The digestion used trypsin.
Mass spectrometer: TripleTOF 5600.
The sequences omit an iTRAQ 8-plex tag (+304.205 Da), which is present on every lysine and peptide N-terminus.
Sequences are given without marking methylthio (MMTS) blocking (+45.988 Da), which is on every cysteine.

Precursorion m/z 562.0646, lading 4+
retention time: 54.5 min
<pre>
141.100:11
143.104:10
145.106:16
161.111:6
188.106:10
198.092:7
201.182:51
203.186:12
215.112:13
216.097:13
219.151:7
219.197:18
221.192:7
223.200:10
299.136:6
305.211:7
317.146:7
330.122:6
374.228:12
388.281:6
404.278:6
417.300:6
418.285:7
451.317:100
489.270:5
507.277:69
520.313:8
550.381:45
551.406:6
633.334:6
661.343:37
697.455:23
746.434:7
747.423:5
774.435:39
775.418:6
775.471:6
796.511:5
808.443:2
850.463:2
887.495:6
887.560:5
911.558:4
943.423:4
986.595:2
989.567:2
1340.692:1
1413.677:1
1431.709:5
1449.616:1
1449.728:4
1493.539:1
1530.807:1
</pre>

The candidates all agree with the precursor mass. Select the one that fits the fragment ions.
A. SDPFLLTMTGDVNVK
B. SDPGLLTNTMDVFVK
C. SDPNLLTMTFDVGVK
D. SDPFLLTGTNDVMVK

The answer is SDPGLLTNTMDVFVK, option B. In terms of matched b and y ions, the counts are 3 for A, 9 for B, 3 for C and 3 for D.

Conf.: 0.99
Matched peaks:
216.097	int(TN)
299.136	int(TNT-H2O)
305.211	tag ion
317.146	int(TNT)
451.317	y1+
489.270	b2-H2O+
507.277	b2+
550.381	y2+
661.343	b4+
697.455	y3+
746.434	a5+
774.435	b5+
796.511	y4+
911.558	y5+
1340.692	y9-H2O+
1431.709	b11-H2O+
1449.728	b11+
1530.807	b12-H2O+